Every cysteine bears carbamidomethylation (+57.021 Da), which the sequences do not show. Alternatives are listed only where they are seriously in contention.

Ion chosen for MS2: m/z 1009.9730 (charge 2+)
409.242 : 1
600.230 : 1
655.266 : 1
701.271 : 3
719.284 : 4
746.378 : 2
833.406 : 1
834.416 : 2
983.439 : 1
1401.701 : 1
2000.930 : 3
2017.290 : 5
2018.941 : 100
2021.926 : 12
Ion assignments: 409.242: y3; 746.378: y6; 833.406: y7; 1401.701: y12; 719.284: b8; 600.230: b7-H2O; 701.271: b8-H2O; 2018.941: precursor
Candidates, best first:
1) GEGTDSATPLAWSHAEYVK [fairly confident]
Mods: none; Mass error: -3.3 ppm; Matched intensity: 82%; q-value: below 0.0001; Species: Caulobacter vibrioides; Observed mass: 2017.931 Da

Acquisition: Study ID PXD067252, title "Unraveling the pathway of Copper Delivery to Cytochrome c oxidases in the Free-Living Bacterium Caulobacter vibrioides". Biological source: Caulobacter vibrioides NA1000. The sample: strain: NA1000; material: whole cells. The proteins were cleaved with trypsin. The mass spectrometer used for acquisition was timsTOF Pro.